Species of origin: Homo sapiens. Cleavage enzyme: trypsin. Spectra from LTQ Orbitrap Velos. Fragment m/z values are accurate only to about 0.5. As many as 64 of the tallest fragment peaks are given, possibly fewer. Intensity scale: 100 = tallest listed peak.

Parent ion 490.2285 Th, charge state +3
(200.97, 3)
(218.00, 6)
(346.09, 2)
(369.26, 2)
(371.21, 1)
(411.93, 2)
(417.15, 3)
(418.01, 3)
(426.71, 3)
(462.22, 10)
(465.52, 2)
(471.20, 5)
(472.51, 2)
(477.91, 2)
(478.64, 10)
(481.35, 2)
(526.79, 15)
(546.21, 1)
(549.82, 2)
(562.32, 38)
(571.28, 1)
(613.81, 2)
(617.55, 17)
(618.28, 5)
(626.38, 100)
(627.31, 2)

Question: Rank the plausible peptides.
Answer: GC[+57.0215]QAEADR[+10.0083]AEVSR[+10.0083]
Confidence: confident, 99%

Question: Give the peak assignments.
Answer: 426.71 y7++ | 462.22 y8++ | 526.79 y9++ | 562.32 y10++ | 626.38 y11++ | 218.00 b2 | 346.09 b3 | 417.15 b4 | 546.21 b5 | 617.55 y11-H2O++

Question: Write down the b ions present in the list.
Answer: b2, b3, b4 and b5.

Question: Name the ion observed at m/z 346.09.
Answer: Peak m/z 346.09 -> b3: the first 3 residues (GCQ), charge 1+.

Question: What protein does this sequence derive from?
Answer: RRP12-like protein (RRP12, Q5JTH9), residues 672 to 684.